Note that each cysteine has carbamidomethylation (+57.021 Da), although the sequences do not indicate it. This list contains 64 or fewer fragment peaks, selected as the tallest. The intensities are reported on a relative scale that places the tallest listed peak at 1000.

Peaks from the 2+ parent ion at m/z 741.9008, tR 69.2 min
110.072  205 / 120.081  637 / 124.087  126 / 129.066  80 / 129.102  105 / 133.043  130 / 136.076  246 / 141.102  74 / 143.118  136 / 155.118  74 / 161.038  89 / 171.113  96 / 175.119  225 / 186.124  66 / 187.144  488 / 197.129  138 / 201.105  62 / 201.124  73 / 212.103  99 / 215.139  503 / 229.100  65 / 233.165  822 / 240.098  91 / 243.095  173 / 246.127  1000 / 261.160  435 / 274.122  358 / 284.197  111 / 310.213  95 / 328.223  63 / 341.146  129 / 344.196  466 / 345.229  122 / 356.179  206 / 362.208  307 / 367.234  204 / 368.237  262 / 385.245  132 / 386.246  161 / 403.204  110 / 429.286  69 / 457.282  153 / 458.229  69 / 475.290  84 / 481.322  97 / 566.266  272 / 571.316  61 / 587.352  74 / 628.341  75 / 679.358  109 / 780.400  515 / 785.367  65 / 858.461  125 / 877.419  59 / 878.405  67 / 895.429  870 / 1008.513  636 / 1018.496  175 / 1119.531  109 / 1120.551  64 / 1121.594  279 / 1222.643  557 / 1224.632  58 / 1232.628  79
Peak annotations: [(895.429, "y7"), (233.165, "a2"), (120.081, "imm. F"), (1008.513, "y8"), (1222.643, "y10"), (780.400, "y6"), (215.139, "internal IT"), (187.144, "internal IT-CO"), (344.196, "b3-H2O"), (261.160, "b2"), (362.208, "b3"), (1121.594, "y9"), (566.266, "y4"), (136.076, "imm. Y"), (175.119, "y1"), (457.282, "b4-H2O"), (197.129, "internal IT-H2O"), (403.204, "y3"), (679.358, "y5"), (310.213, "internal ITL-H2O"), (475.290, "b4"), (878.405, "y7-NH3"), (328.223, "internal ITL"), (877.419, "y7-H2O")]
Match: FITLIDTLYNNR
How sure: very high, 99%
Not ruled out: none
PTMs: none | Calculated mass: 1481.7878 Da | Intensity explained: 59% | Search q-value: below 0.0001 | Protein: LD23856p (FBgn 33734, Q7K4T8) | Position in protein: 370-381 | Taxon: Drosophila melanogaster | Measured neutral mass: 1481.787 Da | Residues the ladder does not order: F1-I2

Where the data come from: organism=Drosophila melanogaster. Digestion enzyme: trypsin. The spectra come from Q Exactive HF, and fragmentation was by HCD.